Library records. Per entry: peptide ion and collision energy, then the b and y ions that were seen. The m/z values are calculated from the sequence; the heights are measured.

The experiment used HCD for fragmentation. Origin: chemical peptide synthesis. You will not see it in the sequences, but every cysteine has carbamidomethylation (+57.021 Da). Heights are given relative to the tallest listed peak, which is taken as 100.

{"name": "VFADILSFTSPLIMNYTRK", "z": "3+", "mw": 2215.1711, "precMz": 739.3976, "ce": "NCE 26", "data": [[147.113, 3, "y1"], [247.144, 32, "b2"], [318.181, 9, "b3"], [433.208, 18, "b4"], [546.292, 13, "b5"], [567.325, 2, "y4"], [568.318, 7, "y9(2+)"], [611.834, 10, "y10(2+)"], [659.376, 7, "b6"], [662.358, 15, "y11(2+)"], [681.368, 5, "y5"], [735.892, 32, "y12(2+)"], [779.408, 82, "y13(2+)"], [812.408, 9, "y6"], [835.950, 95, "y14(2+)"], [892.492, 29, "y15(2+)"], [893.477, 4, "b8"], [925.492, 3, "y7"], [950.006, 40, "y16(2+)"], [985.524, 100, "y17(2+)"], [1059.059, 13, "y18(2+)"], [1135.629, 17, "y9"], [1222.661, 6, "y10"], [1323.709, 5, "y11"], [1557.809, 3, "y13"]]}

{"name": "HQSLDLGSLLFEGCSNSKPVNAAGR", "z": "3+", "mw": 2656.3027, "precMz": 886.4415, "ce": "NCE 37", "data": [[175.119, 21, "y1"], [232.140, 4, "y2"], [266.125, 33, "b2"], [303.178, 5, "y3"], [374.215, 6, "y4"], [581.268, 15, "b5"], [659.320, 5, "y13(2+)"], [684.379, 100, "y7"], [751.373, 4, "b7"], [797.376, 15, "y15(2+)"], [812.474, 7, "y8"], [838.405, 14, "b8"], [899.506, 14, "y9"], [951.489, 14, "b9"], [1013.549, 5, "y10"], [1064.573, 17, "b10"], [1100.581, 8, "y11"], [1317.633, 24, "y13"], [1446.675, 15, "y14"], [1593.744, 6, "y15"]]}

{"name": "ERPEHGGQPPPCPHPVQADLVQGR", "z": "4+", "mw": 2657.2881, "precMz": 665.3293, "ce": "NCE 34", "data": [[175.119, 7, "y1"], [232.140, 5, "y2"], [286.151, 12, "b2"], [325.156, 26, "b5(2+)"], [330.158, 3, "b9(3+)"], [353.667, 27, "b6(2+)"], [360.199, 9, "y3"], [362.509, 1, "b10(3+)"], [382.178, 39, "b7(2+)"], [394.860, 1, "b11(3+)"], [443.741, 2, "y8(2+)"], [446.207, 98, "b8(2+)"], [459.267, 8, "y4"], [494.733, 16, "b9(2+)"], [512.246, 25, "b4"], [525.268, 2, "y14(3+)"], [526.241, 2, "b14(3+)"], [541.801, 13, "y10(2+)"], [543.260, 5, "b10(2+)"], [557.619, 14, "y15(3+)"], [572.352, 34, "y5"], [589.970, 18, "y16(3+)"], [591.614, 2, "b16(3+)"], [591.786, 2, "b11(2+)"], [610.331, 8, "y11(2+)"], [634.301, 3, "b17(3+)"], [649.305, 25, "b5"], [658.857, 16, "y12(2+)"], [671.802, 6, "b12(2+)"], [696.322, 1, "b19(3+)"], [706.327, 3, "b6"], [716.357, 1, "y20(3+)"], [738.872, 5, "y13(2+)"], [758.416, 22, "y7"], [763.348, 27, "b7"], [787.399, 39, "y14(2+)"], [835.925, 100, "y15(2+)"], [884.452, 54, "y16(2+)"], [886.474, 38, "y8"], [891.407, 64, "b8"], [985.543, 9, "y9"], [988.460, 2, "b9"], [1005.502, 1, "y19(2+)"], [1082.595, 62, "y10"], [1100.521, 3, "b20(2+)"], [1219.654, 3, "y11"], [1316.707, 15, "y12"], [1342.596, 1, "b12"], [1476.738, 2, "y13"], [1573.790, 6, "y14"]]}

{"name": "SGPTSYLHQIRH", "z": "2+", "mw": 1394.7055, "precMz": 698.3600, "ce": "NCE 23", "data": [[156.077, 43, "y1"], [312.178, 43, "y2"], [343.161, 9, "b4"], [425.262, 26, "y3"], [430.193, 13, "b5"], [527.283, 13, "y8(2+)"], [553.320, 55, "y4"], [620.825, 77, "b11(2+)"], [626.333, 100, "y10(2+)"], [654.844, 18, "y11(2+)"], [690.379, 72, "y5"], [706.341, 19, "b7"], [803.464, 47, "y6"], [843.400, 26, "b8"], [966.527, 37, "y7"], [971.458, 25, "b9"], [1053.559, 34, "y8"], [1084.542, 19, "b10"], [1154.607, 10, "y9"], [1240.643, 34, "b11"]]}

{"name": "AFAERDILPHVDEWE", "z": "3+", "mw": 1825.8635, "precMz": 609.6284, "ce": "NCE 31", "data": [[148.060, 71, "y1"], [219.113, 6, "b2"], [290.150, 1, "b3"], [334.140, 8, "y2"], [458.748, 2, "b8(2+)"], [507.274, 4, "b9(2+)"], [575.804, 35, "b10(2+)"], [625.338, 17, "b11(2+)"], [682.852, 46, "b12(2+)"], [690.321, 7, "b6"], [747.373, 100, "b13(2+)"], [803.405, 12, "b7"], [804.886, 8, "y13(2+)"], [840.412, 16, "b14(2+)"], [911.389, 6, "y7"], [916.489, 46, "b8"], [1013.541, 3, "b9"], [1150.600, 3, "b10"]]}

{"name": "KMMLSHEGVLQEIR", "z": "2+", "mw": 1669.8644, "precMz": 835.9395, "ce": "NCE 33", "data": [[175.119, 35, "y1"], [260.143, 7, "b2"], [288.203, 48, "y2"], [391.183, 15, "b3"], [417.246, 9, "y3"], [504.267, 16, "b4"], [540.793, 18, "y9(2+)"], [545.304, 14, "y4"], [584.309, 16, "y10(2+)"], [591.299, 11, "b5"], [640.852, 11, "y11(2+)"], [658.388, 23, "y5"], [692.342, 3, "b12(2+)"], [706.372, 32, "y12(2+)"], [728.358, 14, "b6"], [757.457, 7, "y6"], [771.892, 21, "y13(2+)"], [814.478, 88, "y7"], [857.401, 14, "b7"], [914.422, 3, "b8"], [943.521, 67, "y8"], [1013.491, 8, "b9"], [1080.580, 72, "y9"], [1167.612, 100, "y10"], [1254.633, 4, "b11"], [1280.696, 36, "y11"], [1383.676, 10, "b12"], [1411.736, 23, "y12"], [1496.760, 3, "b13"], [1542.777, 8, "y13"]]}

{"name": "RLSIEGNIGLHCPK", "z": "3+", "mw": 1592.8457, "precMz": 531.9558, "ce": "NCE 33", "data": [[147.113, 6, "y1"], [244.166, 12, "y2"], [270.192, 1, "b2"], [271.131, 15, "y4(2+)"], [300.179, 4, "b5(2+)"], [327.673, 5, "y5(2+)"], [328.690, 2, "b6(2+)"], [356.184, 16, "y6(2+)"], [357.224, 8, "b3"], [385.711, 4, "b7(2+)"], [404.196, 29, "y3"], [412.726, 10, "y7(2+)"], [442.253, 3, "b8(2+)"], [469.747, 1, "y8(2+)"], [470.309, 30, "b4"], [498.258, 3, "y9(2+)"], [541.255, 29, "y4"], [562.779, 1, "y10(2+)"], [595.836, 5, "b11(2+)"], [599.351, 28, "b5"], [654.339, 13, "y5"], [656.373, 37, "b6"], [662.838, 1, "y12(2+)"], [675.851, 5, "b12(2+)"], [711.361, 77, "y6"], [724.377, 1, "b13(2+)"], [770.416, 100, "b7"], [824.445, 8, "y7"], [883.500, 4, "b8"], [938.488, 2, "y8"], [940.521, 16, "b9"], [995.509, 3, "y9"], [1053.605, 7, "b10"]]}

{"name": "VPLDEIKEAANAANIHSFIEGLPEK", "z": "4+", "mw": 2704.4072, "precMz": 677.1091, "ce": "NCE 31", "data": [[147.113, 28, "y1"], [187.108, 5, "y3(2+)"], [197.128, 42, "b2"], [272.160, 5, "y5(2+)"], [276.155, 5, "y2"], [310.213, 6, "b3"], [373.208, 100, "y3"], [425.239, 9, "b4"], [462.755, 4, "b8(2+)"], [486.292, 4, "y4"], [498.274, 8, "b9(2+)"], [510.274, 3, "y9(2+)"], [533.793, 3, "b10(2+)"], [543.314, 21, "y5"], [547.286, 3, "y15(3+)"], [554.282, 13, "b5"], [562.965, 4, "b16(3+)"], [578.803, 21, "y10(2+)"], [591.976, 7, "b17(3+)"], [626.333, 5, "b12(2+)"], [635.346, 15, "y11(2+)"], [661.851, 4, "b13(2+)"], [667.366, 10, "b6"], [672.356, 48, "y6"], [680.357, 21, "y19(3+)"], [692.367, 11, "y12(2+)"], [718.051, 10, "y20(3+)"], [718.873, 8, "b14(2+)"], [727.886, 25, "y13(2+)"], [761.066, 8, "y21(3+)"], [763.404, 23, "y14(2+)"], [785.440, 16, "y7"], [799.408, 59, "y22(3+)"], [820.426, 30, "y15(2+)"], [837.103, 49, "y23(3+)"], [855.944, 16, "y16(2+)"], [869.454, 59, "y24(3+)"], [891.463, 20, "y17(2+)"], [932.509, 18, "y8"], [955.984, 23, "y18(2+)"], [1019.541, 31, "y9"], [1020.031, 12, "y19(2+)"], [1110.568, 8, "b21(2+)"], [1156.600, 15, "y10"]]}

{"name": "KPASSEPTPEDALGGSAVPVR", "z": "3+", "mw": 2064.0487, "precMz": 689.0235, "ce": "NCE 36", "data": [[175.119, 10, "y1"], [186.124, 1, "y3(2+)"], [226.155, 2, "b2"], [274.187, 1, "y2"], [297.192, 2, "b3"], [349.179, 1, "b7(2+)"], [371.240, 25, "y3"], [384.224, 2, "b4"], [399.703, 1, "b8(2+)"], [448.230, 1, "b9(2+)"], [470.309, 11, "y4"], [512.751, 1, "b10(2+)"], [541.346, 12, "y5"], [570.264, 5, "b11(2+)"], [600.299, 17, "b6"], [605.783, 3, "b12(2+)"], [628.378, 11, "y6"], [634.336, 1, "y13(2+)"], [662.325, 1, "b13(2+)"], [685.399, 28, "y7"], [690.836, 1, "b14(2+)"], [697.352, 2, "b7"], [742.421, 100, "y8"], [798.399, 31, "b8"], [855.505, 15, "y9"], [895.452, 1, "b9"], [926.542, 4, "y10"], [1024.495, 2, "b10"], [1041.569, 5, "y11"], [1139.521, 5, "b11"], [1170.611, 1, "y12"], [1210.559, 11, "b12"], [1267.664, 2, "y13"], [1323.643, 1, "b13"]]}

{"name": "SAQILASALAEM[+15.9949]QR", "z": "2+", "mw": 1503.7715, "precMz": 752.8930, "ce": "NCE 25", "data": [[159.076, 7, "b2"], [175.119, 8, "y1"], [287.135, 68, "b3"], [303.178, 8, "y2"], [400.219, 63, "b4"], [450.213, 17, "y3"], [496.745, 1, "y9(2+)"], [513.303, 43, "b5"], [553.287, 1, "y10(2+)"], [579.255, 41, "y4"], [584.340, 36, "b6"], [609.829, 2, "y11(2+)"], [650.293, 69, "y5"], [671.372, 13, "b7"], [673.858, 7, "y12(2+)"], [742.409, 17, "b8"], [763.377, 60, "y6"], [834.414, 39, "y7"], [855.493, 15, "b9"], [921.446, 86, "y8"], [926.531, 8, "b10"], [992.483, 100, "y9"], [1055.573, 3, "b11"], [1105.567, 64, "y10"], [1202.609, 1, "b12"], [1218.651, 17, "y11"], [1330.667, 1, "b13"], [1346.710, 1, "y12"]]}